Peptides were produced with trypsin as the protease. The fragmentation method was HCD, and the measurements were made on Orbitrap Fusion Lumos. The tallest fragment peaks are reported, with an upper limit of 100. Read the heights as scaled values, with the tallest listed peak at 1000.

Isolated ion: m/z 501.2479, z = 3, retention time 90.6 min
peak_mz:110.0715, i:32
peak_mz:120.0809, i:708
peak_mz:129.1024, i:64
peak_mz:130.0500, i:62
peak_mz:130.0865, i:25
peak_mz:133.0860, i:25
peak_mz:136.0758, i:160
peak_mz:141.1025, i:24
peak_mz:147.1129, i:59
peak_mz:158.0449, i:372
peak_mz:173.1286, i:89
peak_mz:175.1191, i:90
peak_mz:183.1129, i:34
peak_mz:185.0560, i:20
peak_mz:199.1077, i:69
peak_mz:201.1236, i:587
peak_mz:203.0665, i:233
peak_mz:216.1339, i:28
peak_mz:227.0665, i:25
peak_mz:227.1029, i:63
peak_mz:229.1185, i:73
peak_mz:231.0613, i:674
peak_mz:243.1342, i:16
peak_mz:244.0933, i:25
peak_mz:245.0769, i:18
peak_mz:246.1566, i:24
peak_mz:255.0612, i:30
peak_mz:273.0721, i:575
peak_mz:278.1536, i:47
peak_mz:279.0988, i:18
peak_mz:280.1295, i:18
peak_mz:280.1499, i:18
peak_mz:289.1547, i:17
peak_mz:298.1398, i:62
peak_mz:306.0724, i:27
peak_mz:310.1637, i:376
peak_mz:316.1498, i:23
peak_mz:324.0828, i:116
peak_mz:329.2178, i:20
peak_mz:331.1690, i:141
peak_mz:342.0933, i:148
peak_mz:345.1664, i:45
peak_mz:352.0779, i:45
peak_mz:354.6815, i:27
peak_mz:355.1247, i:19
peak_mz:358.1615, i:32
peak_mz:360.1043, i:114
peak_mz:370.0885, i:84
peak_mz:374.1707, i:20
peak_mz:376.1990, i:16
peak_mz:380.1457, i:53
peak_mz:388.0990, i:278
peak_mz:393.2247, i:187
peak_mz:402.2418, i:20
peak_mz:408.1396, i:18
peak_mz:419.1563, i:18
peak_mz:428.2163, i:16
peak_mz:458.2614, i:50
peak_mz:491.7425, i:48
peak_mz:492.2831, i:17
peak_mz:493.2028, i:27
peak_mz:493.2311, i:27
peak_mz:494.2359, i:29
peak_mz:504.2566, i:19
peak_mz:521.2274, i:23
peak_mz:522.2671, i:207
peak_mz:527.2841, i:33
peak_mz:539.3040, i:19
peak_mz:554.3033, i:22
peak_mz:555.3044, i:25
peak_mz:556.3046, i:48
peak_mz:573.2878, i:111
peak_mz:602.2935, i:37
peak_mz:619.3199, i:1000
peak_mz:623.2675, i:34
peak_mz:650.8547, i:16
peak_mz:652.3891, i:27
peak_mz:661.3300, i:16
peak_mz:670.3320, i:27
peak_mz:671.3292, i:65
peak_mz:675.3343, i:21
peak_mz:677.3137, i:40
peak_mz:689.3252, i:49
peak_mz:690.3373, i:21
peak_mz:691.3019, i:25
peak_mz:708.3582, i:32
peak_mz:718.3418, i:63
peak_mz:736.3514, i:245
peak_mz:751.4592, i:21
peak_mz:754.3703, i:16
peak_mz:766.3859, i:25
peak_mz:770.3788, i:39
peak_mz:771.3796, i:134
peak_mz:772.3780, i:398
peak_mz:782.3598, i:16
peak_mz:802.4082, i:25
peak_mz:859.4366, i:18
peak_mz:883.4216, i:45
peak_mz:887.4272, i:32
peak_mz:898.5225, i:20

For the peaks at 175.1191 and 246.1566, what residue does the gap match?
Observed difference: 71.0375. Matching residue: alanine (A). Residue mass: 71.0371.

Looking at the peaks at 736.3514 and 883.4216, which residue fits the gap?
The gap comes to 147.0702. The residue that fits is phenylalanine (F), residue mass 147.0684.

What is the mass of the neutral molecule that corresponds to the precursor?
1500.722 Da. Working: subtract the proton mass 1.00728 from the m/z, then multiply by 3.

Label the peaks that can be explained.
- 175.1191: y1
- 246.1566: y2
- 393.2247: y3
- 522.2671: y4
- 619.3199: y5
- 310.1637: y5^2+
- 766.3859: y6
- 216.1339: b2
- 329.2178: b3
- 458.2614: b4
- 573.2878: b5
- 736.3514: b6
- 883.4216: b7
- 376.1990: y3-NH3
- 504.2566: y4-H2O
- 602.2935: y5-NH3
- 199.1077: b2-NH3
- 718.3418: b6-H2O
- 708.3582: a6
- 358.1615: int(IED)
- 374.1707: int(FPE)
- 408.1396: int(EDY)
- 521.2274: int(IEDY)
- 120.0809: imm F
- 136.0758: imm Y

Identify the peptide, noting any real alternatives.
SKIEDYFPEFAR
Posterior probability: 99%